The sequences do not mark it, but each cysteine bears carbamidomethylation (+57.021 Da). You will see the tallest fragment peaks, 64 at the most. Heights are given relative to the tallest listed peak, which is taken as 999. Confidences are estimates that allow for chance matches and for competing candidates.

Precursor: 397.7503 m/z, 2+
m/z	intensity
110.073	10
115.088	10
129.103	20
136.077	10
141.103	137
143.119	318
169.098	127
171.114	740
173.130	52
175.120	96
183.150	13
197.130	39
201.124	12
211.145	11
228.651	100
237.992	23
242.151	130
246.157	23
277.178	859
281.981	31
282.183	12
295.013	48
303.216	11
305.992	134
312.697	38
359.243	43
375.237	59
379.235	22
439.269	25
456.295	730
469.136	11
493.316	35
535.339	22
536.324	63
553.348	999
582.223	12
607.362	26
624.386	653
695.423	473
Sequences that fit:
1. VAAPPLAR, 0.99
Modifications: none
Molecular formula: C36H63N11O9
Monoisotopic mass: 793.4810 Da
Explained intensity: 91%
Cleavages seen: 7 of 7
Species: Homo sapiens
Observed mass: 793.486 Da
Order not fixed by the main ion series: none
Peak identities:
175.120,y1
246.157,y2
359.243,y3
456.295,y4
228.651,y4++
553.348,y5
277.178,y5++
624.386,y6
312.697,y6++
695.423,y7
171.114,b2
242.151,b3
439.269,y4-NH3
536.324,y5-NH3
607.362,y6-NH3
143.119,a2
141.103,int. AP-CO
169.098,int. AP
183.150,int. PL-CO
211.145,int. PL
282.183,int. PLA
379.235,int. APPL

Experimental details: The biological source of the sample is Homo sapiens. Fragmentation mode: HCD.